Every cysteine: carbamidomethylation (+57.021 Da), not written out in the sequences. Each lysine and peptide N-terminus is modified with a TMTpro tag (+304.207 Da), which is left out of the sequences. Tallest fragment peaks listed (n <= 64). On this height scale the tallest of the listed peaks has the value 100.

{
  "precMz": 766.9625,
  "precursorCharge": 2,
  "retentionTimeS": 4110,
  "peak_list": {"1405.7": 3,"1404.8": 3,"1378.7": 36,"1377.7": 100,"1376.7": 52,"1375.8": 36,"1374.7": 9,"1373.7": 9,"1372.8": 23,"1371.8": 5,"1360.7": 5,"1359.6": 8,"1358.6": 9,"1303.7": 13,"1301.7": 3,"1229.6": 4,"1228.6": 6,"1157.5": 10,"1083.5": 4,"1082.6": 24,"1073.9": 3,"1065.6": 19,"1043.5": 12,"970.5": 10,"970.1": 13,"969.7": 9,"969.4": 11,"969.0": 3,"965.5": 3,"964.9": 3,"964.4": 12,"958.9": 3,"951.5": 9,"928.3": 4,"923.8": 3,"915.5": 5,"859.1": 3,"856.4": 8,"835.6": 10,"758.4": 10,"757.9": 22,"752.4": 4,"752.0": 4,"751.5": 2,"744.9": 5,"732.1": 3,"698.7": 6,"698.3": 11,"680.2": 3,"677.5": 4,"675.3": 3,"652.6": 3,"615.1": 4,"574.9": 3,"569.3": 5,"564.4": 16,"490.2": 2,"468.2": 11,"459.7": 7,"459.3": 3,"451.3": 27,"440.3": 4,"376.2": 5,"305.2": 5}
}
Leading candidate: YTEASLIK - 0.99
Modifications: only the fixed ones; Calculated monoisotopic mass: 1531.9107 Da; Error: -0.2 ppm; Share of listed intensity explained: 28%; Backbone bonds with an ion: 6 of 7; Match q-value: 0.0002; Species: Streptomyces formicae; Precursor neutral mass: 1531.910 Da
Ion assignments: 451.3 is y1 +K | 564.4 is y2 +I | 677.5 is y3 +L | 835.6 is y5 +AS | 1065.6 is y7 +TE | 468.2 is b1 +Y | 569.3 is b2 +T | 698.3 is b3 +E | 856.4 is b5 +AS | 969.4 is b6 +L | 1082.6 is b7 +I | 680.2 is b3-18 | 751.5 is b4-18 | 951.5 is b6-18 | 440.3 is a1 | 757.9 is prec-18(2+) | 1083.5 is b7 iso1

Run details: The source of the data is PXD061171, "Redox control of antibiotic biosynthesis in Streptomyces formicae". Organism(s): Streptomyces formicae. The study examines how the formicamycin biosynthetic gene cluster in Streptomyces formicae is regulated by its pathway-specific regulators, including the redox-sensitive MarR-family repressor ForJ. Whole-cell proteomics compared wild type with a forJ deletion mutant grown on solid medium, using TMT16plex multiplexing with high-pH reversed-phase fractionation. The protein sample was treated with trypsin for digestion. The peptide ions were fragmented by CID; the mass spectrometer was Orbitrap Eclipse. Fragment masses are of low resolution, good to about 0.5 m/z.